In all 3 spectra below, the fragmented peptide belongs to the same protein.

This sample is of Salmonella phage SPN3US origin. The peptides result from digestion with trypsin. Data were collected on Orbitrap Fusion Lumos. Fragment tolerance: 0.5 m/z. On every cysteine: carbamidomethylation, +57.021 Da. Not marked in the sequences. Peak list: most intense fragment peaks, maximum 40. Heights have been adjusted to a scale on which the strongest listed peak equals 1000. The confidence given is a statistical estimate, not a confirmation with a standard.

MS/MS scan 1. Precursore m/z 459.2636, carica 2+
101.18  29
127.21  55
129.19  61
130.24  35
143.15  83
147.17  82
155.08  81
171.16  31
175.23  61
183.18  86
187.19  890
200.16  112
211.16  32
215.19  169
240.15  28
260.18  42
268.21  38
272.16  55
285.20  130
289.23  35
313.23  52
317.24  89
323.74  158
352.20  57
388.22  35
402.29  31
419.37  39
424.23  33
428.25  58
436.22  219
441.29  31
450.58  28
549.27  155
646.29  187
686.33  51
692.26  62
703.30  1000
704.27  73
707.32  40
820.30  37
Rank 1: TLGPIFNR
Posterior probability: 99%
Interpreted peaks:
175.23	y1
289.23	y2
436.22	y3
549.27	y4
646.29	y5
323.74	y5^2+
703.30	y6
215.19	b2
686.33	y6-NH3
187.19	a2
704.27	y6 M+1

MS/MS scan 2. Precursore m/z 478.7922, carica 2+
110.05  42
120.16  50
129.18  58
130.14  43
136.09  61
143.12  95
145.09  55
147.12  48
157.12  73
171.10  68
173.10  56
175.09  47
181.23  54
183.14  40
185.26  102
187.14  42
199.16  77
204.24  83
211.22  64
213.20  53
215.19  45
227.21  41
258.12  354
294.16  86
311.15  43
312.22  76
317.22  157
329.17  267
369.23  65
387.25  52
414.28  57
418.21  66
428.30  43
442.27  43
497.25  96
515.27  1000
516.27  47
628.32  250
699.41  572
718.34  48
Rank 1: SGIAIPTLGK
Posterior probability: 99%
Interpreted peaks:
147.12	y1
204.24	y2
317.22	y3
418.21	y4
515.27	y5
628.32	y6
699.41	y7
145.09	b2
258.12	b3
329.17	b4
442.27	b5
187.14	y2-NH3
497.25	y5-H2O
311.15	b4-H2O
414.28	a5
516.27	y5 M+1

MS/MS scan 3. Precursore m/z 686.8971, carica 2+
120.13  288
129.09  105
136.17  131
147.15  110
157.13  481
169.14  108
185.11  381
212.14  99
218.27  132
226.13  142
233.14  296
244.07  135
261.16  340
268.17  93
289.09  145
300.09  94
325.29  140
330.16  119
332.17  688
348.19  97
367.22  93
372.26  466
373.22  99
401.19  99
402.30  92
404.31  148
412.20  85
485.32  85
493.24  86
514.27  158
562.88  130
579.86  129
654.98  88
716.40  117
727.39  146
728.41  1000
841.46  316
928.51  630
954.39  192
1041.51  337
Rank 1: AIM(ox)LSLPNLSVAK
Posterior probability: 99%
Interpreted peaks:
147.15	y1
218.27	y2
404.31	y4
728.41	y7
841.46	y8
928.51	y9
1041.51	y10
185.11	b2
332.17	b3
129.09	y1-H2O
300.09	y3-NH3
514.27	b5-H2O
157.13	a2

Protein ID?
Virion structural protein (SPN3US_0171, G5DER4).

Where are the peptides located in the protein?
SGIAIPTLGK (78-87), AIMLSLPNLSVAK (250-262), TLGPIFNR (344-351).

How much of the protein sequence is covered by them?
The covered part amounts to 31 of 420 residues (7%).